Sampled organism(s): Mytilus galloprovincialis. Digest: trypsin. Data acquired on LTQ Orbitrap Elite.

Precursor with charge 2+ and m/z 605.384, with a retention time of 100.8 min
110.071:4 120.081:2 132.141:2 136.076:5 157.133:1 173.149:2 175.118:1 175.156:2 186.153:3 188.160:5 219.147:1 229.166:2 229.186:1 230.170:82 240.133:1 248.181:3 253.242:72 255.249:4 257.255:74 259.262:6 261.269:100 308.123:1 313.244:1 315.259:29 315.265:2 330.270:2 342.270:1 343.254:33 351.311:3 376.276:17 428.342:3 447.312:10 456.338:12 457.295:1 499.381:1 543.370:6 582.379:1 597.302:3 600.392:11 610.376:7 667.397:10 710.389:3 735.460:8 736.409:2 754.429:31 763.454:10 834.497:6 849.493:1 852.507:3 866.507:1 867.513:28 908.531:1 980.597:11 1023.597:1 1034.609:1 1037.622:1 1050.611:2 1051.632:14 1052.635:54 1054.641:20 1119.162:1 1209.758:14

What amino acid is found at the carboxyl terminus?
Lysine (K)

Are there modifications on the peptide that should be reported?
Reportable modification: yes; a TMT 6/10/11-plex tag on the N-terminus and a TMT 6/10/11-plex tag on K7.

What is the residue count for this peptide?
Number of residues: 7.

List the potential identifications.
[TMT6plex]-IISGYAK[TMT6plex] (confidence 0.99)

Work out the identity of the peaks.
136.076  imm. Y
230.170  cleaved tag
308.123  internal-SGY
315.259  a1
343.254  b1
376.276  y1
428.342  a2
447.312  y2
456.338  b2
543.370  b3
582.379  b4-H2O
600.392  b4
610.376  y3
667.397  y4
735.460  a5
754.429  y5
763.454  b5
834.497  b6
867.513  y6
1209.758  prec

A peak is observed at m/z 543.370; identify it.
The peak at m/z 543.370 belongs to b3, i.e. the first 3 residues (IIS), charge 1+.

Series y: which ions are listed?
y1, y2, y3, y4, y5 and y6.

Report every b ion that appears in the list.
b1, b2, b3, b4, b5 and b6.

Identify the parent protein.
Transglutaminase-like domain-containing protein (MGAL_10B086807, A0A8B6H439), residues 744 to 750 (shared; other genes: 1).